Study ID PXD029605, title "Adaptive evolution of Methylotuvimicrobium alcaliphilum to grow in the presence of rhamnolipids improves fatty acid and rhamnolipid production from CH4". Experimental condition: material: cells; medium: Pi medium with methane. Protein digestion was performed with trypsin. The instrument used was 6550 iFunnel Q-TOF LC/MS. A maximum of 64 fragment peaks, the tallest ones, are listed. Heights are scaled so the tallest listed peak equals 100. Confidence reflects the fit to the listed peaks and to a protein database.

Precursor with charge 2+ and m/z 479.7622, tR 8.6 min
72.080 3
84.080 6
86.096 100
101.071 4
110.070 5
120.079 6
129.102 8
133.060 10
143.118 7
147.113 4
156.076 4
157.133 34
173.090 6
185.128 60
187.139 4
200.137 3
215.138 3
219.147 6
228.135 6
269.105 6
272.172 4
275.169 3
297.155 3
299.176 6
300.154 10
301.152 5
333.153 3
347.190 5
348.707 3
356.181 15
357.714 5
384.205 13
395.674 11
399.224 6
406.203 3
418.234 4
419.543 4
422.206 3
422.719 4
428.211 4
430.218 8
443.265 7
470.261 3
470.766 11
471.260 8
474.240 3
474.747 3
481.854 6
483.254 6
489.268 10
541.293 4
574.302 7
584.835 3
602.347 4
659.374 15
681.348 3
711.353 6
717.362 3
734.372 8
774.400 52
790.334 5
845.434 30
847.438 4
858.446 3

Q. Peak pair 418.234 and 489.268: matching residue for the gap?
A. The gap amounts to 71.034; the matching residue is alanine (A) at residue mass 71.037.

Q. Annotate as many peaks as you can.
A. y1 147.11; y3 347.19; y4 418.23; y5 489.27; y6 602.35; y7 659.37; y8 774.40; y9 845.43; b2 185.13; b3 300.15; b5 470.26; b6 541.29; y1-H2O 129.10; a2 157.13; precursor-H2O(2+) 470.77; precursor-NH3(2+) 471.26; K-NH3 immonium 84.08; L/I immonium 86.10

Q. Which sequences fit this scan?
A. IADGLAAAEK
Match confidence: near certain, 99%